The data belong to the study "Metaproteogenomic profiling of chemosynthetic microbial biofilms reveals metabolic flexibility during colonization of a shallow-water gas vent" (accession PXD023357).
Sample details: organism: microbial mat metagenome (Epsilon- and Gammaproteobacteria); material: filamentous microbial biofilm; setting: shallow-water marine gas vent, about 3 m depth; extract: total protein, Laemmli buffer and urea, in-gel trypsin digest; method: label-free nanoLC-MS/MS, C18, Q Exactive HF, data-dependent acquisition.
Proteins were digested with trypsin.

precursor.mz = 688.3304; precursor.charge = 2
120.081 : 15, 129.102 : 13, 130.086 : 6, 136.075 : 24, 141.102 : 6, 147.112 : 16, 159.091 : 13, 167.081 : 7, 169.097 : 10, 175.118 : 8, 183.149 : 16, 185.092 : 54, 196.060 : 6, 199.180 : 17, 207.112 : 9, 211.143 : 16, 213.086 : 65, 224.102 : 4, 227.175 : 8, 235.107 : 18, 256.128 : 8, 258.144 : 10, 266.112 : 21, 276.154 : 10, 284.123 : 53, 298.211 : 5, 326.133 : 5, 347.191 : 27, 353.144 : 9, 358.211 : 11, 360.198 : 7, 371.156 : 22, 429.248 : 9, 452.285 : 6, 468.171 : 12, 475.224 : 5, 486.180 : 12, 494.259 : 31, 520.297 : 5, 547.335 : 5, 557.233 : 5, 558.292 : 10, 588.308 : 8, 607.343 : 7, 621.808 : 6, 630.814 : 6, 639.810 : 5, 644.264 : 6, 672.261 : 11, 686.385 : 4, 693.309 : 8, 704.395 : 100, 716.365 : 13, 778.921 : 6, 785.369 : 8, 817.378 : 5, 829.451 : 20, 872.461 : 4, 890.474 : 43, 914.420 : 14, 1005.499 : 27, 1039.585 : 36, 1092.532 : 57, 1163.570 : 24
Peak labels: 147.112 = y1 | 276.154 = y2 | 347.191 = y3 | 494.259 = y4 | 607.343 = y5 | 704.395 = y6 | 890.474 = y7 | 1005.499 = y8 | 1092.532 = y9 | 1163.570 = y10 | 630.814 = y11^2 | 213.086 = b2 | 284.123 = b3 | 371.156 = b4 | 486.180 = b5 | 672.261 = b6 | 129.102 = y1-18 | 130.086 = y1-17 | 258.144 = y2-18 | 686.385 = y6-18 | 872.461 = y7-18 | 621.808 = y11-18^2 | 266.112 = b3-18 | 353.144 = b4-18 | 468.171 = b5-18 | 185.092 = a2 | 256.128 = a3 | 644.264 = a6 | 141.102 = internal PA-28 | 169.097 = internal PA | 183.149 = internal PL-28 | 211.143 = internal PL | 358.211 = internal PLF | 429.248 = internal PLFA | 557.233 = internal PASDW | 558.292 = internal PLFAE | 120.081 = immonium F | 159.091 = immonium W
Assignment: DPASDWPLFAEK - 99%
Modified residues: none
Calculated monoisotopic mass: 1374.6456 Da
Intensity explained: 75%
Observed mass: 1374.646 Da